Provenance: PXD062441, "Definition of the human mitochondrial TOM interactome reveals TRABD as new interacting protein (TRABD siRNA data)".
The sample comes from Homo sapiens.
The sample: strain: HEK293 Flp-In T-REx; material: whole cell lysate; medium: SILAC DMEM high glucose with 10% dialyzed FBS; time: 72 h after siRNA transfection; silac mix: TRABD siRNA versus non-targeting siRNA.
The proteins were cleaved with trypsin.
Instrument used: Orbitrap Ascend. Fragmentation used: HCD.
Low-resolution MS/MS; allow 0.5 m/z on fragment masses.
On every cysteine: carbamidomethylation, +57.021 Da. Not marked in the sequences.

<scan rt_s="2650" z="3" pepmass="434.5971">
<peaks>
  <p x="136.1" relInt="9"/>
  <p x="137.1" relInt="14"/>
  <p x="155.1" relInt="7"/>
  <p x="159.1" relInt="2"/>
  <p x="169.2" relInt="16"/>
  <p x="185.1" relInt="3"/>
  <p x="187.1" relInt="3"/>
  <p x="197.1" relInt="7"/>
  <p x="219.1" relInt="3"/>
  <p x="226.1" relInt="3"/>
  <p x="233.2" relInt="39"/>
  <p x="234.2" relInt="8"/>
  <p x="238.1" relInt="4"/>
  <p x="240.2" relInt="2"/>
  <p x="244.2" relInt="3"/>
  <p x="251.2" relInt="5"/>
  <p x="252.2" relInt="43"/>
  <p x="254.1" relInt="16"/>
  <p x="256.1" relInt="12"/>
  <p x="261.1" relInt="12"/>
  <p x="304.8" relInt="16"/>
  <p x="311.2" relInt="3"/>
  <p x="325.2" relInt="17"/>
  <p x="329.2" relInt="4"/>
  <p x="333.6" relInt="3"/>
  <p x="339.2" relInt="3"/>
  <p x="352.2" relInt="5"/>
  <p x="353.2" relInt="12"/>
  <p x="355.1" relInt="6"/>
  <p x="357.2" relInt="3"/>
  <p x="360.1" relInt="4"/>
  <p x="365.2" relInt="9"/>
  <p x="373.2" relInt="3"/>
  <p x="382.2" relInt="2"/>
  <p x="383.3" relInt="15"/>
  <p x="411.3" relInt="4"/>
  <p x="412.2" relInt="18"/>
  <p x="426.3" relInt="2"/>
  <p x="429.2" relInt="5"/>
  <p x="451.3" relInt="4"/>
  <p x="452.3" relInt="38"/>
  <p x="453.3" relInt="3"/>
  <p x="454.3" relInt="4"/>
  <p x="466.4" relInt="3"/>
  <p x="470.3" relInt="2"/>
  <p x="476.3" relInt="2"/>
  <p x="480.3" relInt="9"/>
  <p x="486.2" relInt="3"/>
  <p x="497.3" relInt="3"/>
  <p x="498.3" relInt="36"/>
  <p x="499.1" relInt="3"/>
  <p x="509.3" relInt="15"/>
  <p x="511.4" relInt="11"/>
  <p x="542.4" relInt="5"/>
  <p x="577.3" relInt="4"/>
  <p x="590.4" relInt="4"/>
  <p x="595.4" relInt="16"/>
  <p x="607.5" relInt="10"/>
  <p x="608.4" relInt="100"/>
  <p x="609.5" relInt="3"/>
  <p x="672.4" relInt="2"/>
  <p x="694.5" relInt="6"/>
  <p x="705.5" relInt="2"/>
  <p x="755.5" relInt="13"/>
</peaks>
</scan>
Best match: K[+8.0142]VFDPVPVGVTK[+8.0142]
Confidence: 0.99
Competing matches: none found
Modified residues: a heavy SILAC label on K1 and a heavy SILAC label on K12
Calculated monoisotopic mass: 1300.7726 Da
Explained intensity: 43%
Backbone bonds with an ion: 8 of 11
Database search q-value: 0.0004
Protein's organism: Homo sapiens
Precursor neutral mass: 1300.769 Da
Residues whose order the peaks leave open: K1-F3, G9-V10
Peak labels: 137.1 = y1-H2O | 155.1 = y1 | 256.1 = y2 | 304.8 = y6++ | 365.2 = b3-H2O | 383.3 = b3 | 412.2 = y4 | 480.3 = b4-H2O | 498.3 = b4 | 511.4 = y5 | 577.3 = b5-H2O | 595.4 = b5 | 608.4 = y6 | 609.5 = y6 isotope | 694.5 = b6